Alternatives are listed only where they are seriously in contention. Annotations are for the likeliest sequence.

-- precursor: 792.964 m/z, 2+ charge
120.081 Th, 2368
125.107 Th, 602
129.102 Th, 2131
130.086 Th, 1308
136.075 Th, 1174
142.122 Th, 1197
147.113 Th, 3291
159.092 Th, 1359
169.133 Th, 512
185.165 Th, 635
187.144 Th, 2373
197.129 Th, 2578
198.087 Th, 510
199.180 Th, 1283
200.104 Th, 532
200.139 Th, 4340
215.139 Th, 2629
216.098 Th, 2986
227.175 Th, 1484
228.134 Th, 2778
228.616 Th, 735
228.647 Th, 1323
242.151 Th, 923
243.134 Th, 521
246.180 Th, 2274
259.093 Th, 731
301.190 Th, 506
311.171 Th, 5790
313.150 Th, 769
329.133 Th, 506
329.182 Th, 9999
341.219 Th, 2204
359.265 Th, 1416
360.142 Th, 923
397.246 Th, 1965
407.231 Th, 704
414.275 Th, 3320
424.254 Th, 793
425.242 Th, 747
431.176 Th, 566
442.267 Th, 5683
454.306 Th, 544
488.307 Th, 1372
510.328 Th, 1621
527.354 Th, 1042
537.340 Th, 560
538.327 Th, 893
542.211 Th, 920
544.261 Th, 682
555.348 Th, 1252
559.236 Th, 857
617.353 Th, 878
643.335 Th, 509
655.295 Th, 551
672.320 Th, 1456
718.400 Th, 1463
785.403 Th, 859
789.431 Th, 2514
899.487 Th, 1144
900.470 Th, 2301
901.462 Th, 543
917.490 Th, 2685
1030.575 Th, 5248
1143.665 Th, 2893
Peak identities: 129.10: y1-H2O, 130.09: y1-NH3, 147.11: y1, 187.14: a2, 197.13: b2-H2O, 198.09: internal TN-H2O, 199.18: internal LL-CO, 200.10: internal QA, 200.14: internal NL-CO, 215.14: b2, 216.10: internal TN, 227.18: internal LL, 228.13: internal NL, 242.15: internal IQ, 243.13: internal EL, 246.18: y2, 259.09: internal EE, 301.19: a3, 311.17: b3-H2O, 329.18: b3, 341.22: internal NLL, 359.27: y3, 360.14: internal TEE, 424.25: b4-H2O, 425.24: b4-NH3, 431.18: internal ATEE, 442.27: b4, 488.31: y4, 527.35: a5, 537.34: b5-H2O, 538.33: b5-NH3, 555.35: b5, 617.35: y5, 718.40: y6, 789.43: y7, 899.49: y8-H2O, 900.47: y8-NH3, 917.49: y8, 1030.58: y9, 1143.67: y10
Ranking: {"LTNLLIQATEELVK": "near certain"}
Theoretical neutral mass: 1583.9134 Da
Residues whose order the peaks leave open: L1-T2

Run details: Digestion: trypsin. The instrument in this experiment was Q Exactive HF; ions were fragmented by HCD.